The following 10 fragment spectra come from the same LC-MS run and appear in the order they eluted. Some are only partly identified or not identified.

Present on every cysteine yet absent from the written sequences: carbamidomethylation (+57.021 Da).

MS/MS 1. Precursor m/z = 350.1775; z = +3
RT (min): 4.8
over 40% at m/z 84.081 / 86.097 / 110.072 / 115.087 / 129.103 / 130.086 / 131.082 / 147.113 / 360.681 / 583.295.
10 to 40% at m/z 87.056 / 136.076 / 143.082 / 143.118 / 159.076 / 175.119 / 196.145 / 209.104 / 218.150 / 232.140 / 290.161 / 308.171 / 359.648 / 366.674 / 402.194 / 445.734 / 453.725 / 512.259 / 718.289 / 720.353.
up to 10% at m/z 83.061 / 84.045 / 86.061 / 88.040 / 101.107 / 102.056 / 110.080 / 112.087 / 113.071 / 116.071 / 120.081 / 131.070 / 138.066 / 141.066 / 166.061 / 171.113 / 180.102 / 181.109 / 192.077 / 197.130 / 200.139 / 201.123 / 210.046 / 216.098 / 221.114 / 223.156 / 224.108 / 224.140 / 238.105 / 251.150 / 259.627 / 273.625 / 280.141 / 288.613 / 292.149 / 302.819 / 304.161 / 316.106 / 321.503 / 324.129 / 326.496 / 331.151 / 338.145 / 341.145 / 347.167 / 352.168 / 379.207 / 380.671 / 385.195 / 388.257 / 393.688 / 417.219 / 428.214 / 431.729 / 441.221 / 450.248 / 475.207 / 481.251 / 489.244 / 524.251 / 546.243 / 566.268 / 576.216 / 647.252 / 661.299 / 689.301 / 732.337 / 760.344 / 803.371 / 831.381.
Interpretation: not identified

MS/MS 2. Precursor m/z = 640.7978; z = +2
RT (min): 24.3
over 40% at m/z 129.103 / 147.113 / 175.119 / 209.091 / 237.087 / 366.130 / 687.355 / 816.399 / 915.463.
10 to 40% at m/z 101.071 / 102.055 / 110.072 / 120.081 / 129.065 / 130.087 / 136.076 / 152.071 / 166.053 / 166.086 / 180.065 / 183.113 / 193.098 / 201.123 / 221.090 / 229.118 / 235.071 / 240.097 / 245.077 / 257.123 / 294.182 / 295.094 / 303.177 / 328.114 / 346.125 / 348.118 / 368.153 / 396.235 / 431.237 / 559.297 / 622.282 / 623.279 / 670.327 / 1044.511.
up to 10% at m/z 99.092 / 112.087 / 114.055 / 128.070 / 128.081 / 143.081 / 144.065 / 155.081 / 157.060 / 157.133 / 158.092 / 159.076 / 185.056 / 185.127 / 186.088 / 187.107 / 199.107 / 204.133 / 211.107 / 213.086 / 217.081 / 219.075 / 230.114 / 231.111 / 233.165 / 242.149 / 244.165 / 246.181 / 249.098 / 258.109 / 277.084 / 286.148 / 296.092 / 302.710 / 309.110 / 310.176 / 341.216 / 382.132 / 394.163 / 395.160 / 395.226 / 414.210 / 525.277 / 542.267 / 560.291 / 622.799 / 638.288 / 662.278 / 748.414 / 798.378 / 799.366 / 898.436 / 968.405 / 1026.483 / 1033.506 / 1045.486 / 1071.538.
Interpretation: unknown

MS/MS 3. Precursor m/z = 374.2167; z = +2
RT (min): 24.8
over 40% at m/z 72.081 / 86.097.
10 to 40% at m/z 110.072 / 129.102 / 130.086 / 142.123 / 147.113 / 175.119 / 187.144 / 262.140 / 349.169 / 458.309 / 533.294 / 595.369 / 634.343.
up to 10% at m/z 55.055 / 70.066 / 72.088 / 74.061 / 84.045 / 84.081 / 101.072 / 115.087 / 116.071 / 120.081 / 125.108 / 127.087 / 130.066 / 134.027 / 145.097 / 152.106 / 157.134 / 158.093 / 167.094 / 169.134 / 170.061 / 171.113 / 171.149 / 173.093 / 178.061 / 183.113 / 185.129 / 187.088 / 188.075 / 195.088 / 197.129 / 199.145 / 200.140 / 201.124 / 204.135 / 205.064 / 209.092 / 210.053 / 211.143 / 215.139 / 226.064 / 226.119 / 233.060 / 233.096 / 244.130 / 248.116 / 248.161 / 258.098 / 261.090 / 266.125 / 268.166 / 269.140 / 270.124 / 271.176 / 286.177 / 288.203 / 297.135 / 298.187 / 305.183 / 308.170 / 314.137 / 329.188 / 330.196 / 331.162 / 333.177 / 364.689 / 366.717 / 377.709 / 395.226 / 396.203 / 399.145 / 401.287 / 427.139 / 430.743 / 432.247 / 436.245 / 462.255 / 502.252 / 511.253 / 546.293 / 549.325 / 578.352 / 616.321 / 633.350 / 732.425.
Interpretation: LTAISDK 0.95
Mods: none; Mass error: +1.9 ppm; Cleavages seen: 6 of 6
Explained peaks:
y1: 147.113
y2: 262.140
y3: 349.169
y4: 462.255
y5: 533.294
y6: 634.343
b2: 215.139
b3: 286.177
y1-H2O: 129.102
y1-NH3: 130.086
y2-H2O: 244.130
y3-H2O: 331.162
b2-H2O: 197.129
b3-H2O: 268.166
a2: 187.144
immonium T: 74.061
immonium K-NH3: 84.081
immonium L/I: 86.097

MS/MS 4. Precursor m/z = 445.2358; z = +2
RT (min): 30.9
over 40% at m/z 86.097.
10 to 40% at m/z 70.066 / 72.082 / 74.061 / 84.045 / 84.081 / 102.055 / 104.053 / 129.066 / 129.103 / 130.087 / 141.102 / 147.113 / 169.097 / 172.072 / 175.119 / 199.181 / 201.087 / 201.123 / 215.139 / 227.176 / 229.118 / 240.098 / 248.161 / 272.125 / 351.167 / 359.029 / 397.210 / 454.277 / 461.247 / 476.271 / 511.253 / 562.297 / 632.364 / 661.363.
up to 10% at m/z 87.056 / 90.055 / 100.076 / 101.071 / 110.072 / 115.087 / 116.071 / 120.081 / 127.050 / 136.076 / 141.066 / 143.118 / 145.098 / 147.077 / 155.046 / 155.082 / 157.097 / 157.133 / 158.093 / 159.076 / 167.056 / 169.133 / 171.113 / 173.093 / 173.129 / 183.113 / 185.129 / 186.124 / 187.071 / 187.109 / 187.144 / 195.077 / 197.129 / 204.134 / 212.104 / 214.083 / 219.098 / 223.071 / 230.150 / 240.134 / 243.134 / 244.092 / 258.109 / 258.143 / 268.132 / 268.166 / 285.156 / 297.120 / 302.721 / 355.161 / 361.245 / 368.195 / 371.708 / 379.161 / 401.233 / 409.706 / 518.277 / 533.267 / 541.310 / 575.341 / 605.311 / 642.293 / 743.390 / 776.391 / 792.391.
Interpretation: EQGVDLTK 0.95
Mods: none; Mass error: +2.0 ppm; Cleavages seen: 6 of 7
Explained peaks:
y1: 147.113
y2: 248.161
y3: 361.245
y4: 476.271
y5: 575.341
y6: 632.364
b2: 258.109
y1-H2O: 129.103
y1-NH3: 130.087
y2-H2O: 230.150
y7-NH3: 743.390
y7-H2O^2: 371.708
b2-H2O: 240.098
b3-H2O: 297.120
a1: 102.055
int(GVD): 272.125
int(QGV): 285.156
immonium V: 72.082
immonium T: 74.061
immonium E-H2O: 84.045
immonium K-NH3: 84.081
immonium L/I: 86.097
immonium Q: 101.071

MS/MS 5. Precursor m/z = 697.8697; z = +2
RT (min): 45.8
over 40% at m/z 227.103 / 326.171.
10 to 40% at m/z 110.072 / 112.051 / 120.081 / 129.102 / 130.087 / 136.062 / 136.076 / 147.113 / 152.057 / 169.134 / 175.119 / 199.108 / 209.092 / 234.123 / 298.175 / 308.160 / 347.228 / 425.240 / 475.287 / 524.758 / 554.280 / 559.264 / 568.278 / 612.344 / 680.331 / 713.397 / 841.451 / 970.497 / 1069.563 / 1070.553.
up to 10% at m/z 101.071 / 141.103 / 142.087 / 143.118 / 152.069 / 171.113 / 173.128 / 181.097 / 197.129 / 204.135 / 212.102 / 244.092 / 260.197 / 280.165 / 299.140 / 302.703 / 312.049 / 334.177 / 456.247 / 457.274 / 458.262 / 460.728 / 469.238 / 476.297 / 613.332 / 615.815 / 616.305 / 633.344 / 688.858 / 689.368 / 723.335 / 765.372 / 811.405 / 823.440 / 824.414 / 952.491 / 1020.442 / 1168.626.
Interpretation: DLPVEKYFVER 0.35
Explained peaks:
y1: 175.119
y6: 841.451
y7: 970.497
y8: 1069.563
b3: 326.171
b4: 425.240
b5: 554.280
y6-H2O: 823.440
y6-NH3: 824.414
y7-H2O: 952.491
b3-H2O: 308.160
a3: 298.175
precursor-H2O^2: 688.858
int(EKYF): 568.278
immonium F: 120.081
immonium Y: 136.076

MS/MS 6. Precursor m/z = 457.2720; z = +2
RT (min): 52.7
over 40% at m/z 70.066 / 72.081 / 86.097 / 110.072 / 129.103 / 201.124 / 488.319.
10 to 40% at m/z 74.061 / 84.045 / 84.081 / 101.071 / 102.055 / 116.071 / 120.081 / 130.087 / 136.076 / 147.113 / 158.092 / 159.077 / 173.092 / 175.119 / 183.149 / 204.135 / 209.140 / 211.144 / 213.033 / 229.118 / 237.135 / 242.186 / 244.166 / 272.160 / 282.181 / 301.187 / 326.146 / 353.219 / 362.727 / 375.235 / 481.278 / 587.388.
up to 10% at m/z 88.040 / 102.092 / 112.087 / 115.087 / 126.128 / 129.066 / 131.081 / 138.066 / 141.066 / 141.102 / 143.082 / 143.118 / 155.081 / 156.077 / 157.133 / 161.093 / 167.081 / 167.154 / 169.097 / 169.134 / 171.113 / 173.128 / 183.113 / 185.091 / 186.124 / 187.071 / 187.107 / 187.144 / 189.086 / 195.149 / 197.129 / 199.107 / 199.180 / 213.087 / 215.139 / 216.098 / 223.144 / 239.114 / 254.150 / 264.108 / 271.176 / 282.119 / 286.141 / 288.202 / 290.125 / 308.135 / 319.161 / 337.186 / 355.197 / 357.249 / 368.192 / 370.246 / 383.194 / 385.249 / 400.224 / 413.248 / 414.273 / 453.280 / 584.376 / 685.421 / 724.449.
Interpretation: no confident match

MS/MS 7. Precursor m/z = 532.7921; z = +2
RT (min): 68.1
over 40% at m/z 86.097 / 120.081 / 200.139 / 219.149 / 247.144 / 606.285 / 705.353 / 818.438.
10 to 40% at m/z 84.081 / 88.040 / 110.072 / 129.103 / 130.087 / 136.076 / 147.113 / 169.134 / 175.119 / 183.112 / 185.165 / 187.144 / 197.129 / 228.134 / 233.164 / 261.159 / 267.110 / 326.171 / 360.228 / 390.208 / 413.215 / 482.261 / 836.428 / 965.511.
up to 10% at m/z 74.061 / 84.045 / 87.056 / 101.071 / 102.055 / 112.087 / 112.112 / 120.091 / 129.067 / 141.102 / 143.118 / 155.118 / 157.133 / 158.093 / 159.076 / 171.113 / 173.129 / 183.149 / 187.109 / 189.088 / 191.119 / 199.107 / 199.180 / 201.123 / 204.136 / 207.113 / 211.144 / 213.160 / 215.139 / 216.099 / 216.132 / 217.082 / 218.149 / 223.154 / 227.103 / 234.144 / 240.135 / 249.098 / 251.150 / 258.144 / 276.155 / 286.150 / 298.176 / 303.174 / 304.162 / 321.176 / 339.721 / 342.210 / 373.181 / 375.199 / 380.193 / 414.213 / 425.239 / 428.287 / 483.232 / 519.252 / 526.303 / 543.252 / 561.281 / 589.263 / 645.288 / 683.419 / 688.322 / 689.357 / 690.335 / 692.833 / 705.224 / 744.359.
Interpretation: unidentified

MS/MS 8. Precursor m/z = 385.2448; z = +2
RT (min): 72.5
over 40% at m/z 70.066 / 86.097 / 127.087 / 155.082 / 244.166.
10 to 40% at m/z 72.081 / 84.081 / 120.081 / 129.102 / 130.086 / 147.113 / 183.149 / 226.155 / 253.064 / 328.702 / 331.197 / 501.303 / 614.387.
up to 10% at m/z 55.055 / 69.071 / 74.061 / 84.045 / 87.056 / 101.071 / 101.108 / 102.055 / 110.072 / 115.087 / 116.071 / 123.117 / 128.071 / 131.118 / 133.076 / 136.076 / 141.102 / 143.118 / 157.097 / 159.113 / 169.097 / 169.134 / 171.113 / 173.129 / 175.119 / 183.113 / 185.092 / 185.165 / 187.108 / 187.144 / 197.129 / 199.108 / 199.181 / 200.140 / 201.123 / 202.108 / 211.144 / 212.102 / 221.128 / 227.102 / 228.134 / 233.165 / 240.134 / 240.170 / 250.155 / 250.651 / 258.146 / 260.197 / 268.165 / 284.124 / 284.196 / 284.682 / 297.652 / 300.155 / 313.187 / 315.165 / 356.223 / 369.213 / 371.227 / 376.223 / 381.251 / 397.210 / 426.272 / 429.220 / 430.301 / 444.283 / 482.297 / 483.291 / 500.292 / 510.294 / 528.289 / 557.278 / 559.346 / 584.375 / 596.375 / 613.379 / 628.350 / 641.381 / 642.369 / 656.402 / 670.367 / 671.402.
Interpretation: LPEGILK 0.85
Mods: none; Mass error: +0.7 ppm; Cleavages seen: 6 of 6
Explained peaks:
y1: 147.113
y2: 260.197
y4: 430.301
y5: 559.346
y6: 656.402
y6^2: 328.702
b2: 211.144
b4: 397.210
b5: 510.294
y1-H2O: 129.102
y1-NH3: 130.086
a2: 183.149
a4: 369.213
a5: 482.297
int(PEG): 284.124
int(GIL): 284.196
int(EGI): 300.155
immonium P: 70.066
immonium E-H2O: 84.045
immonium K-NH3: 84.081
immonium L/I: 86.097
immonium K: 101.108
immonium E: 102.055

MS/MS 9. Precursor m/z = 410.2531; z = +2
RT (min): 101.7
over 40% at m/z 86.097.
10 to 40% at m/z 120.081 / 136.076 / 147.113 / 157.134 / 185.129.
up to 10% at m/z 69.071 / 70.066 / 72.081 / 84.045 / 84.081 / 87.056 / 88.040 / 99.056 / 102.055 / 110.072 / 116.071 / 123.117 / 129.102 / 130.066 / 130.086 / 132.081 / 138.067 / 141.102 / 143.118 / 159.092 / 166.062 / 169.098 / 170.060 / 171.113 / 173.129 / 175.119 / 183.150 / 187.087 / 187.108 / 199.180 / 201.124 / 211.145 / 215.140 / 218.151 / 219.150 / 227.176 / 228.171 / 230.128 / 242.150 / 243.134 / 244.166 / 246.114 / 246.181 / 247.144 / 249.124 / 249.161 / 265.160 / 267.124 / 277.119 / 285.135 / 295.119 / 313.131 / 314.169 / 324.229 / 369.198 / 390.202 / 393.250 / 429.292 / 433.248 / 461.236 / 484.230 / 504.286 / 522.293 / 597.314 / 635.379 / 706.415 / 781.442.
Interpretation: LALEFVK 0.95
Mods: none; Mass error: +1.8 ppm; Cleavages seen: 6 of 6
Explained peaks:
y1: 147.113
y2: 246.181
y3: 393.250
y4: 522.293
y5: 635.379
y6: 706.415
b2: 185.129
y1-H2O: 129.102
y1-NH3: 130.086
y2-H2O: 228.171
y4-H2O: 504.286
a2: 157.134
int(LE-CO): 215.140
int(FV-CO): 219.150
int(LE): 243.134
int(FV): 247.144
int(EF-CO): 249.124
int(EF): 277.119
int(ALE): 314.169
int(LEF): 390.202
immonium V: 72.081
immonium E-H2O: 84.045
immonium K-NH3: 84.081
immonium L/I: 86.097
immonium E: 102.055
immonium F: 120.081

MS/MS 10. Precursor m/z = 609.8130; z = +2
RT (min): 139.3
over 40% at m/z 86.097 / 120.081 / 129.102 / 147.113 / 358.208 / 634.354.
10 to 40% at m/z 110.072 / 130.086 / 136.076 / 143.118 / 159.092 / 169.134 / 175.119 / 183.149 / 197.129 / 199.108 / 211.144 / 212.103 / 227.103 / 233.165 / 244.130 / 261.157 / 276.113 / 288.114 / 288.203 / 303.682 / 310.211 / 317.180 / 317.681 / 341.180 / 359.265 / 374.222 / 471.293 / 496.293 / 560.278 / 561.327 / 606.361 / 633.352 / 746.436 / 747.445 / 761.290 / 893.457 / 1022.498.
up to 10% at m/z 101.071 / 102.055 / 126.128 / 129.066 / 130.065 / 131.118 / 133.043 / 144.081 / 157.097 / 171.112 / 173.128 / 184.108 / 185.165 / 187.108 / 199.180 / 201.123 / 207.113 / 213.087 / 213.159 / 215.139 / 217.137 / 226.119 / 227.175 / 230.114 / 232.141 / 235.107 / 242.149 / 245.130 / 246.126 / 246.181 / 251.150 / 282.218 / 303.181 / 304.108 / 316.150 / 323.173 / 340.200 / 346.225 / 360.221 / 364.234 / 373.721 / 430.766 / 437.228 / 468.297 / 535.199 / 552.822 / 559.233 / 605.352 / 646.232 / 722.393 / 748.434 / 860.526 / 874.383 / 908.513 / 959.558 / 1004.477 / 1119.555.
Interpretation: none found

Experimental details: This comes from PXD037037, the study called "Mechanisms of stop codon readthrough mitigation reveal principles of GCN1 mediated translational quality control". The study covers Caenorhabditis elegans and Homo sapiens. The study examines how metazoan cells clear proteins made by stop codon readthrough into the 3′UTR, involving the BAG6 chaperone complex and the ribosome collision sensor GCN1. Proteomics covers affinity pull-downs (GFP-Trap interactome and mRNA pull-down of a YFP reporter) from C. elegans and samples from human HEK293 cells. Proteolysis: trypsin. Fragmentation: HCD; instrument: Q Exactive HF.